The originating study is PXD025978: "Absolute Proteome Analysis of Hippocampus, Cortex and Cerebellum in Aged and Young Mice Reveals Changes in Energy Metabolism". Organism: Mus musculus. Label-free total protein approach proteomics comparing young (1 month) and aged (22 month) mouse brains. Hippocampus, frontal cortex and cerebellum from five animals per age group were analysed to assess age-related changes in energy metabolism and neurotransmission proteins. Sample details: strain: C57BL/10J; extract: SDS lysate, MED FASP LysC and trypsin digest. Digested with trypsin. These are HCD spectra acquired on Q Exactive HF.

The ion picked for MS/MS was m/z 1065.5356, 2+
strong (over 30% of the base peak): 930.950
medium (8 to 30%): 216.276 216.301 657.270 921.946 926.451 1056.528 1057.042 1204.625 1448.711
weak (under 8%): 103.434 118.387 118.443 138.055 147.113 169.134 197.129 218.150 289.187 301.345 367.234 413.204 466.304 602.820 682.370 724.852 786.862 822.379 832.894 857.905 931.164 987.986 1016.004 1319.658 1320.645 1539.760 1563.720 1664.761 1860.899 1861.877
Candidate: VGIPVTDEN[Deamidated]GTRLGESTNAAK
Estimated probability: 99%
Mods: deamidation on N9
Molecular formula: C88H148N26O35
Mass error: -1.6 ppm
Intensity explained: 76%
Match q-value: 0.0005
Matched peaks: 147.113 -> y1 +K | 218.150 -> y2 +A | 289.187 -> y3 +A | 1204.625 -> y12 | 602.820 -> y12++ | 1319.658 -> y13 +N[Deamidated] | 1448.711 -> y14 +E | 724.852 -> y14++ | 1563.720 -> y15 +D | 1664.761 -> y16 +T | 832.894 -> y16++ | 1860.899 -> y18 +PV | 930.950 -> y18++ | 1016.004 -> y20++ +GI | 367.234 -> b4 | 466.304 -> b5 +V | 682.370 -> b7 +TD | 926.451 -> b9 +EN[Deamidated] | 1539.760 -> b15 | 921.946 -> y18-H2O++ | 1056.528 -> prec-H2O++ | 1057.042 -> prec-NH3++ | 169.134 -> internal PV-CO | 197.129 -> internal PV | 413.204 -> internal PVTD | 657.270 -> internal PVTDEN[Deamidated]